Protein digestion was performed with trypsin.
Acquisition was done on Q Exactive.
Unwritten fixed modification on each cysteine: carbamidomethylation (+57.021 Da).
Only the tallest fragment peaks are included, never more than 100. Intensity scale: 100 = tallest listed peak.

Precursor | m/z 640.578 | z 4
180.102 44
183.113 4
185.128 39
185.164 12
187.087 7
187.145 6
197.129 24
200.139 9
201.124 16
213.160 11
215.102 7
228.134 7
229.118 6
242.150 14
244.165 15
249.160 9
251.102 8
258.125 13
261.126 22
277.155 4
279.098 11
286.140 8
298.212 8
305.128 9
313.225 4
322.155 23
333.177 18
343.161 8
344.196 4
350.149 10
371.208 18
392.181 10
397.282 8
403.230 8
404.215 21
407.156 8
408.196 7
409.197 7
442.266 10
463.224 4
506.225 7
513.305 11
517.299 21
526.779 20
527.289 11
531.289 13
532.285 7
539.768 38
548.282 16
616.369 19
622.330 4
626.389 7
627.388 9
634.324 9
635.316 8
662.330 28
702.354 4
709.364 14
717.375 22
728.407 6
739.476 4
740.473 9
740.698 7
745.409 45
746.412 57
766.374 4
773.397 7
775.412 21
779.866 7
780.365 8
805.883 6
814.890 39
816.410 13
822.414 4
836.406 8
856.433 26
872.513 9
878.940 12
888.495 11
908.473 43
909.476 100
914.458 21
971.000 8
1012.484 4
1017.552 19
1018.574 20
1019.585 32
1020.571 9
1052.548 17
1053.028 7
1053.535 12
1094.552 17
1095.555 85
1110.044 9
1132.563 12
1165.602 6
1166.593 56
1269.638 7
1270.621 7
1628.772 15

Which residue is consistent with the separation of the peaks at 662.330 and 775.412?
The gap is 113.082, which matches leucine or isoleucine (L/I), residue mass 113.084.

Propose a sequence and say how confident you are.
LGAVDYIAKPFDHDELLMQVER, confident, 99%

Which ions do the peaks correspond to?
242.150: b3
403.230: y3
531.289: y4
635.316: y10++
662.330: y5
773.397: y19+++
775.412: y6
805.883: y13-H2O++
814.890: y13++
836.406: b15++
878.940: y14++
888.495: y7
914.458: y15++
971.000: y16++
1017.552: y8
1110.044: y18++
1132.563: y9
1269.638: y10
1628.772: y13
Probable co-eluting peptide: IAWYEVLAGEK (2+), giving b2 185.128, y3 333.177, b3 371.208, y4 404.215, y5 517.299, y6 616.369, y7 745.409, y8 908.473, y9 1094.552